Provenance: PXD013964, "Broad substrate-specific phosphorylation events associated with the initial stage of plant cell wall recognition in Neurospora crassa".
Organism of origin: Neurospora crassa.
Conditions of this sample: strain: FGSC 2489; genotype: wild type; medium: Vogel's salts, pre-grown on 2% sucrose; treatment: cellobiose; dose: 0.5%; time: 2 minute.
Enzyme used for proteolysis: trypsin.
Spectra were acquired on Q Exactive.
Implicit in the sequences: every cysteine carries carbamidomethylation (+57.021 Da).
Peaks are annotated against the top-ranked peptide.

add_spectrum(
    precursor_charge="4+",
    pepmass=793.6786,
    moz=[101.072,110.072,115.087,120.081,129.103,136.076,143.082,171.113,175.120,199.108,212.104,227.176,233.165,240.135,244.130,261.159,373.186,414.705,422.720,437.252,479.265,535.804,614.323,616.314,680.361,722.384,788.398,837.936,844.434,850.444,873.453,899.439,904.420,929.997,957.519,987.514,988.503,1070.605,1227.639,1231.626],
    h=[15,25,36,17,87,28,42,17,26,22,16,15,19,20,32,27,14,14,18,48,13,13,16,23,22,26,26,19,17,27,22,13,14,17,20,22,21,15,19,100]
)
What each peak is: 175.12 (y1 +R) | 437.25 (y3 +YV) | 722.38 (y6 +AVD) | 850.44 (y7 +Q) | 987.51 (y8 +H) | 1231.63 (y10 +PF) | 616.31 (y10++) | 680.36 (y11++ +K) | 788.40 (y13++ +SE) | 837.94 (y14++ +V) | 873.45 (y15++ +A) | 930.00 (y16++ +L) | 143.08 (b2 +AA) | 244.13 (b3 +T) | 899.44 (b10-H2O) | 115.09 (a2) | 171.11 (internal GL) | 199.11 (internal TP) | 227.18 (internal IL) | 101.07 (immonium Q) | 110.07 (immonium H) | 120.08 (immonium F) | 136.08 (immonium Y)
Candidate: AATPDGLGPHAVILLAVSEKPFHQAVDYVR
Assignment confidence: 0.90
Could also be: none in contention
Modifications: none | Calculated mass: 3170.6877 Da | Share of listed intensity explained: 64% | Backbone bonds with an ion: 13 of 29 | Protein's organism: Neurospora crassa | Order not fixed by the main ion series: P4-L14, S18-E19, P21-F22, A25-D27, Y28-V29